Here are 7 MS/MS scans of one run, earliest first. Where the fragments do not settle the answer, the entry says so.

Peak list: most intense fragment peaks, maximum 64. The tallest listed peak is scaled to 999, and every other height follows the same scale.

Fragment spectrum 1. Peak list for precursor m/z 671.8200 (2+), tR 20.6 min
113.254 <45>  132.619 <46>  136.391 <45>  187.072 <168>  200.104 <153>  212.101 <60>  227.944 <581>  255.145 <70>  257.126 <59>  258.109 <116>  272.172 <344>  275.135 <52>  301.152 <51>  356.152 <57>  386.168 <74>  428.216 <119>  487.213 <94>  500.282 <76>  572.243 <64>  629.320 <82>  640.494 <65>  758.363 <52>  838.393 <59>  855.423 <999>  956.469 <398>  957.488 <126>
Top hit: ADAQTPEEVEPR picked at isotope +1
P(correct): 0.99
Could also be: none
Interpreted peaks:
113.254 <45>(?)  132.619 <46>(?)  136.391 <45>(?)  187.072 <168>(b2)  200.104 <153>(internal AQ)  212.101 <60>(?)  227.944 <581>(?)  255.145 <70>(y2-17)  257.126 <59>(?)  258.109 <116>(b3)  272.172 <344>(y2)  275.135 <52>(?)  301.152 <51>(internal AQT)  356.152 <57>(?)  386.168 <74>(b4)  428.216 <119>(y7^2)  487.213 <94>(b5)  500.282 <76>(y4)  572.243 <64>(?)  629.320 <82>(y5)  640.494 <65>(?)  758.363 <52>(y6)  838.393 <59>(y7-17)  855.423 <999>(y7)  956.469 <398>(y8)  957.488 <126>(?)

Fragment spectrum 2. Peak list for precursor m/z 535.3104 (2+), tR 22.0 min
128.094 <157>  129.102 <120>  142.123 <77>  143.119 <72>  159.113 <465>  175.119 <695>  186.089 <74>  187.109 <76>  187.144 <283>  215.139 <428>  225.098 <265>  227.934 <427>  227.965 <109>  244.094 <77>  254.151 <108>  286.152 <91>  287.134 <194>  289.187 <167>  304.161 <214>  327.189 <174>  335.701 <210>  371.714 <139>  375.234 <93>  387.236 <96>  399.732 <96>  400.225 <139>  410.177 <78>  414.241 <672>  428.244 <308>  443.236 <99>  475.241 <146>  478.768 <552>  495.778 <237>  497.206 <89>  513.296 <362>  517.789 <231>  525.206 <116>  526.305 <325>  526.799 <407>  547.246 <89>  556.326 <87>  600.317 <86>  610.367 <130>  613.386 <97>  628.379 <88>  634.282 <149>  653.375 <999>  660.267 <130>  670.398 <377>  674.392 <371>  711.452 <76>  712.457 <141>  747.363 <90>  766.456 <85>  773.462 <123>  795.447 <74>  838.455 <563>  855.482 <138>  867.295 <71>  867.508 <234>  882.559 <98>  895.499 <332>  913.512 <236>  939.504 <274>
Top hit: LTGQPLRER
P(correct): 0.99
Could also be: none
Interpreted peaks:
128.094 <157>(?)  129.102 <120>(?)  142.123 <77>(?)  143.119 <72>(?)  159.113 <465>(?)  175.119 <695>(y1)  186.089 <74>(internal GQ)  187.109 <76>(?)  187.144 <283>(a2)  215.139 <428>(b2)  225.098 <265>(?)  227.934 <427>(?)  227.965 <109>(?)  244.094 <77>(?)  254.151 <108>(b3-18)  286.152 <91>(y2-18)  287.134 <194>(y2-17)  289.187 <167>(?)  304.161 <214>(y2)  327.189 <174>(y5-17^2)  335.701 <210>(y5^2)  371.714 <139>(?)  375.234 <93>(?)  387.236 <96>(?)  399.732 <96>(y6^2)  400.225 <139>(b4)  410.177 <78>(?)  414.241 <672>(?)  428.244 <308>(y7^2)  443.236 <99>(y3-17)  475.241 <146>(?)  478.768 <552>(y8^2)  495.778 <237>(?)  497.206 <89>(?)  513.296 <362>(?)  517.789 <231>(?)  525.206 <116>(?)  526.305 <325>(precursor-18^2)  526.799 <407>(precursor-17^2)  547.246 <89>(?)  556.326 <87>(y4-17)  600.317 <86>(?)  610.367 <130>(?)  613.386 <97>(?)  628.379 <88>(?)  634.282 <149>(?)  653.375 <999>(y5-17)  660.267 <130>(?)  670.398 <377>(y5)  674.392 <371>(?)  711.452 <76>(?)  712.457 <141>(?)  747.363 <90>(?)  766.456 <85>(b7)  773.462 <123>(?)  795.447 <74>(?)  838.455 <563>(y7-17)  855.482 <138>(y7)  867.295 <71>(?)  867.508 <234>(a8)  882.559 <98>(?)  895.499 <332>(b8)  913.512 <236>(?)  939.504 <274>(y8-17)

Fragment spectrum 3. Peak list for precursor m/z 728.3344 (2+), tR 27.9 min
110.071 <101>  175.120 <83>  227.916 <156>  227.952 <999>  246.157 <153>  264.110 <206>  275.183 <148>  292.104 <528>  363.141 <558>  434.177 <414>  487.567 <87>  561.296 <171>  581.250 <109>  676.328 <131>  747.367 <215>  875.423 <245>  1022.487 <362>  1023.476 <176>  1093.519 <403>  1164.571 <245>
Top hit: GN(-nh3)HAAFQADVSEAR
P(correct): 0.70
Could also be: none
Interpreted peaks:
110.071 <101>(immonium H)  175.120 <83>(y1)  227.916 <156>(?)  227.952 <999>(?)  246.157 <153>(y2)  264.110 <206>(a3)  275.183 <148>(?)  292.104 <528>(b3)  363.141 <558>(b4)  434.177 <414>(b5)  487.567 <87>(?)  561.296 <171>(y5)  581.250 <109>(b6)  676.328 <131>(y6)  747.367 <215>(y7)  875.423 <245>(y8)  1022.487 <362>(y9)  1023.476 <176>(?)  1093.519 <403>(y10)  1164.571 <245>(y11)

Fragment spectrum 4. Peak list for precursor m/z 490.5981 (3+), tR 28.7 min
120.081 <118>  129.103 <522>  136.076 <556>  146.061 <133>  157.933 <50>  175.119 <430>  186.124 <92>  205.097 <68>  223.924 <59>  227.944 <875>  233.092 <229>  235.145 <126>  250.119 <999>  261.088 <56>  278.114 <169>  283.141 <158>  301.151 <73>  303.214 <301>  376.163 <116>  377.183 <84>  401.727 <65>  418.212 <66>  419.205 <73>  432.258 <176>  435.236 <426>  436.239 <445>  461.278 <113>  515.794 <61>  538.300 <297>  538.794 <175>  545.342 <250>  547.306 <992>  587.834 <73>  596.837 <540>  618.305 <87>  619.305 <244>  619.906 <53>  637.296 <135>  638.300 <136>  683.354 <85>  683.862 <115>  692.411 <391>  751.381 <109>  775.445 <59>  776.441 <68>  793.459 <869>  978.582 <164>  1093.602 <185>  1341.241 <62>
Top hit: NYVN(deam)GKTFLEKR
P(correct): 0.90
Could also be: none
Interpreted peaks:
120.081 <118>(immonium F)  129.103 <522>(?)  136.076 <556>(immonium Y)  146.061 <133>(?)  157.933 <50>(?)  175.119 <430>(y1)  186.124 <92>(internal GK)  205.097 <68>(?)  223.924 <59>(?)  227.944 <875>(?)  233.092 <229>(?)  235.145 <126>(?)  250.119 <999>(a2)  261.088 <56>(b2-17)  278.114 <169>(b2)  283.141 <158>(?)  301.151 <73>(internal N(deam)GK)  303.214 <301>(y2)  376.163 <116>(?)  377.183 <84>(b3)  401.727 <65>(?)  418.212 <66>(?)  419.205 <73>(?)  432.258 <176>(y3)  435.236 <426>(?)  436.239 <445>(?)  461.278 <113>(y7^2)  515.794 <61>(?)  538.300 <297>(y9-18^2)  538.794 <175>(y9-17^2)  545.342 <250>(y4)  547.306 <992>(y9^2)  587.834 <73>(y10-18^2)  596.837 <540>(y10^2)  618.305 <87>(?)  619.305 <244>(?)  619.906 <53>(?)  637.296 <135>(?)  638.300 <136>(?)  683.354 <85>(?)  683.862 <115>(?)  692.411 <391>(y5)  751.381 <109>(?)  775.445 <59>(y6-18)  776.441 <68>(?)  793.459 <869>(y6)  978.582 <164>(y8)  1093.602 <185>(y9)  1341.241 <62>(?)

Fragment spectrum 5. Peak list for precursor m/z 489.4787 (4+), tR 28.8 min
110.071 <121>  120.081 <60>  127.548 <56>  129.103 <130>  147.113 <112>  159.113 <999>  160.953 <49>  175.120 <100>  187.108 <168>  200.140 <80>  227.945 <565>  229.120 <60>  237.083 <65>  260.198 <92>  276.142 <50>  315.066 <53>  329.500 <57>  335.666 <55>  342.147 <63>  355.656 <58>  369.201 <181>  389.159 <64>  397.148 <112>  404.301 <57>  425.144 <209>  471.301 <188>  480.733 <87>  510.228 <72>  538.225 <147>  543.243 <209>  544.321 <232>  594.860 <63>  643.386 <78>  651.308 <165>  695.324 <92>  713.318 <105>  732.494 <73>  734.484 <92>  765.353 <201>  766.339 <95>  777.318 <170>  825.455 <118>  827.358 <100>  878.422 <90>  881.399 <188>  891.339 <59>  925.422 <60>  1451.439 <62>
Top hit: SVDDGHIININSM(ox)C(pam)GHR
P(correct): 0.40
Could also be: none
Interpreted peaks:
110.071 <121>(immonium H)  120.081 <60>(?)  127.548 <56>(?)  129.103 <130>(?)  147.113 <112>(?)  159.113 <999>(a2)  160.953 <49>(?)  175.120 <100>(y1)  187.108 <168>(b2)  200.140 <80>(?)  227.945 <565>(?)  229.120 <60>(?)  237.083 <65>(?)  260.198 <92>(?)  276.142 <50>(?)  315.066 <53>(?)  329.500 <57>(?)  335.666 <55>(?)  342.147 <63>(?)  355.656 <58>(?)  369.201 <181>(y3)  389.159 <64>(y6^2)  397.148 <112>(?)  404.301 <57>(?)  425.144 <209>(internal DDGH)  471.301 <188>(?)  480.733 <87>(?)  510.228 <72>(?)  538.225 <147>(?)  543.243 <209>(y4)  544.321 <232>(?)  594.860 <63>(?)  643.386 <78>(?)  651.308 <165>(?)  695.324 <92>(?)  713.318 <105>(y6-64)  732.494 <73>(?)  734.484 <92>(?)  765.353 <201>(?)  766.339 <95>(?)  777.318 <170>(y6)  825.455 <118>(?)  827.358 <100>(y7-64)  878.422 <90>(?)  881.399 <188>(?)  891.339 <59>(y7)  925.422 <60>(y16-18^2)  1451.439 <62>(?)

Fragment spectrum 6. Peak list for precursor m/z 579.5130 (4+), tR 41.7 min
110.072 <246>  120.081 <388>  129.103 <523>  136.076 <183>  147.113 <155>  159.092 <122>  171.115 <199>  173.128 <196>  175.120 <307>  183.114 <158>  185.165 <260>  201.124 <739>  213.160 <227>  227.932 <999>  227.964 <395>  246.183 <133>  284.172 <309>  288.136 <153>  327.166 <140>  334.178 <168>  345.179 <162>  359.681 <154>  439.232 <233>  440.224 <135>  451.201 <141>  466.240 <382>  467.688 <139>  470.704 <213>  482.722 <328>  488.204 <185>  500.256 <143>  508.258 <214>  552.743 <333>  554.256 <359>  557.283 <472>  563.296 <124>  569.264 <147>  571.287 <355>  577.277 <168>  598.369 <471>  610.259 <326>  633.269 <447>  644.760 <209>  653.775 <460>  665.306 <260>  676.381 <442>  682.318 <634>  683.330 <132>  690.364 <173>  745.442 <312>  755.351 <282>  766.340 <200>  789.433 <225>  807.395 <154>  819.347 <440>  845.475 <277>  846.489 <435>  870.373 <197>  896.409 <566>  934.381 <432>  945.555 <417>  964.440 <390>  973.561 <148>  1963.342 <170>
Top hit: KYFDQVDISN(deam)GLDWSM(ox)DHK
P(correct): 0.90
Could also be: none
Interpreted peaks:
110.072 <246>(immonium H)  120.081 <388>(immonium F)  129.103 <523>(y1-18)  136.076 <183>(immonium Y)  147.113 <155>(y1)  159.092 <122>(immonium W)  171.115 <199>(?)  173.128 <196>(?)  175.120 <307>(?)  183.114 <158>(?)  185.165 <260>(?)  201.124 <739>(?)  213.160 <227>(?)  227.932 <999>(?)  227.964 <395>(?)  246.183 <133>(?)  284.172 <309>(y2)  288.136 <153>(?)  327.166 <140>(?)  334.178 <168>(?)  345.179 <162>(?)  359.681 <154>(?)  439.232 <233>(b3)  440.224 <135>(?)  451.201 <141>(?)  466.240 <382>(?)  467.688 <139>(y7^2)  470.704 <213>(?)  482.722 <328>(?)  488.204 <185>(?)  500.256 <143>(?)  508.258 <214>(?)  552.743 <333>(y9^2)  554.256 <359>(b4)  557.283 <472>(?)  563.296 <124>(?)  569.264 <147>(y5-64)  571.287 <355>(?)  577.277 <168>(?)  598.369 <471>(?)  610.259 <326>(y10^2)  633.269 <447>(y5)  644.760 <209>(y11-18^2)  653.775 <460>(y11^2)  665.306 <260>(b5-17)  676.381 <442>(?)  682.318 <634>(b5)  683.330 <132>(?)  690.364 <173>(?)  745.442 <312>(?)  755.351 <282>(y6-64)  766.340 <200>(?)  789.433 <225>(?)  807.395 <154>(?)  819.347 <440>(y6)  845.475 <277>(?)  846.489 <435>(?)  870.373 <197>(y7-64)  896.409 <566>(b7)  934.381 <432>(y7)  945.555 <417>(?)  964.440 <390>(?)  973.561 <148>(?)  1963.342 <170>(?)

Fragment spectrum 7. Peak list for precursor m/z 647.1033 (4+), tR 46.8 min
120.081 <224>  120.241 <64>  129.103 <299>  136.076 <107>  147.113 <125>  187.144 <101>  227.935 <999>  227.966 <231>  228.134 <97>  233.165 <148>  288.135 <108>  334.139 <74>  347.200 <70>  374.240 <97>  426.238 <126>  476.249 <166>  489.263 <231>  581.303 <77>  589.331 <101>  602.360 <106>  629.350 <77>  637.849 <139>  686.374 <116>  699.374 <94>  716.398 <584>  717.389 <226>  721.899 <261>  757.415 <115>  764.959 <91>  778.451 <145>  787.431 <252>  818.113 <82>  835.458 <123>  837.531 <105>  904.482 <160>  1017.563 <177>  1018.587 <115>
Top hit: KISELDAFLKEPALNEANLN(deam)NLK
P(correct): 0.90
Could also be: KISELDAFLKEPALNEANLNN(deam)LK (0.05)
The fragments leave the site open.
Interpreted peaks for the leading candidate:
120.081 <224>(immonium F)  120.241 <64>(?)  129.103 <299>(y1-18)  136.076 <107>(?)  147.113 <125>(y1)  187.144 <101>(?)  227.935 <999>(?)  227.966 <231>(?)  228.134 <97>(internal LN)  233.165 <148>(?)  288.135 <108>(?)  334.139 <74>(internal DAF)  347.200 <70>(?)  374.240 <97>(y3)  426.238 <126>(internal KEPA)  476.249 <166>(?)  489.263 <231>(y4)  581.303 <77>(?)  589.331 <101>(?)  602.360 <106>(y5)  629.350 <77>(b11-17^2)  637.849 <139>(b11^2)  686.374 <116>(b6)  699.374 <94>(y6-17)  716.398 <584>(y6)  717.389 <226>(?)  721.899 <261>(b13^2)  757.415 <115>(b7)  764.959 <91>(?)  778.451 <145>(b14^2)  787.431 <252>(y7)  818.113 <82>(?)  835.458 <123>(b15^2)  837.531 <105>(?)  904.482 <160>(b8)  1017.563 <177>(b9)  1018.587 <115>(?)

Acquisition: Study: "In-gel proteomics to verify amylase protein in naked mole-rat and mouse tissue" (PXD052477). Species in the dataset: Mus musculus and Heterocephalus glaber. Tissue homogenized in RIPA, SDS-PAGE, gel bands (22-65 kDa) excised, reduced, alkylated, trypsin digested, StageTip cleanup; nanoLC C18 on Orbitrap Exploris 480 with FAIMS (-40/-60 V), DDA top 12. Sample details: extract: in-gel tryptic digest. Proteins were proteolysed with trypsin. Instrument: Orbitrap Exploris 480 (fragmentation by HCD).